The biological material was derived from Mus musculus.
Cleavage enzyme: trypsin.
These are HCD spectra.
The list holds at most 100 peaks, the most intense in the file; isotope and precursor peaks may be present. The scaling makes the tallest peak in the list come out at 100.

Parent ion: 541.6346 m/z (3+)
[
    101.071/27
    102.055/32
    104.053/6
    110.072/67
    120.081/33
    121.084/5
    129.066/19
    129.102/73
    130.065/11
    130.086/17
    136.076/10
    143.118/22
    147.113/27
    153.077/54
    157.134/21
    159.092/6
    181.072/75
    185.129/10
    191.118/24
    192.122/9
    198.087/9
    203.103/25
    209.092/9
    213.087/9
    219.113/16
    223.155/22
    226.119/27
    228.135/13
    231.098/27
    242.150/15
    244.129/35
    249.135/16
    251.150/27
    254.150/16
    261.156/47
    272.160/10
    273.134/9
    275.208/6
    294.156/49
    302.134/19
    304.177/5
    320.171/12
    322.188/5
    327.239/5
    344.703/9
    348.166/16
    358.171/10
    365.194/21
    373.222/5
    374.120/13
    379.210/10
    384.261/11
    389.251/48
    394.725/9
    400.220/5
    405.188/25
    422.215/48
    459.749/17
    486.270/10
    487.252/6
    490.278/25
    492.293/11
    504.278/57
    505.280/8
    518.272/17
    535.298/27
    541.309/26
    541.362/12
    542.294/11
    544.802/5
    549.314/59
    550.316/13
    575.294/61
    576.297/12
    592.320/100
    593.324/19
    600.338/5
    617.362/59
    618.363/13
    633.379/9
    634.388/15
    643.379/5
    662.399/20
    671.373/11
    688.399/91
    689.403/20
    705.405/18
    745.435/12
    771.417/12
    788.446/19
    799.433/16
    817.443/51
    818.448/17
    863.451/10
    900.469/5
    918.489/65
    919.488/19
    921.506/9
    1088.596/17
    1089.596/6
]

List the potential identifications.
(carb)-HLAGLGLTEAIDKNK
Confidence: 0.85
Could also be: n/a

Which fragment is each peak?
147.113 (y(1)); 261.156 (y(2)); 389.251 (y(3)); 504.278 (y(4)); 617.362 (y(5)); 688.399 (y(6)); 344.703 (y(6)^2); 817.443 (y(7)); 918.489 (y(8)); 459.749 (y(8)^2); 1088.596 (y(10)); 544.802 (y(10)^2); 181.072 (b(1)); 294.156 (b(2)); 365.194 (b(3)); 422.215 (b(4)); 535.298 (b(5)); 592.320 (b(6)); 705.405 (b(7)); 129.102 (y(1)-H2O); 130.086 (y(1)-NH3); 244.129 (y(2)-NH3); 486.270 (y(4)-H2O); 487.252 (y(4)-NH3); 600.338 (y(5)-NH3); 671.373 (y(6)-NH3); 799.433 (y(7)-H2O); 400.220 (y(7)-H2O^2); 788.446 (b(8)-H2O); 394.725 (b(8)-H2O^2); 153.077 (a(1)); 101.071 (int. AG-CO); 129.066 (int. AG); 157.134 (int. LA-CO); 185.129 (int. LA); 203.103 (int. TE-CO); 213.087 (int. TE-H2O); 228.135 (int. GLG); 231.098 (int. TE); 242.150 (int. LAG); 254.150 (int. GLT-H2O); 272.160 (int. GLT); 302.134 (int. TEA); 358.171 (int. DKN); 102.055 (immonium E); 110.072 (immonium H); 505.280 (y(4) isotope); 593.324 (b(6) isotope); 618.363 (y(5) isotope); 689.403 (y(6) isotope); 818.448 (y(7) isotope); 919.488 (y(8) isotope); 1089.596 (y(10) isotope)

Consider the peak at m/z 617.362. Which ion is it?
m/z 617.362: y(5), the last 5 residues (IDKNK), charge 1+.

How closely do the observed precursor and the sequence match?
Theoretical m/z 541.6335; mass error +2.0 ppm.

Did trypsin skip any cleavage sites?
It contains 1, located after K13.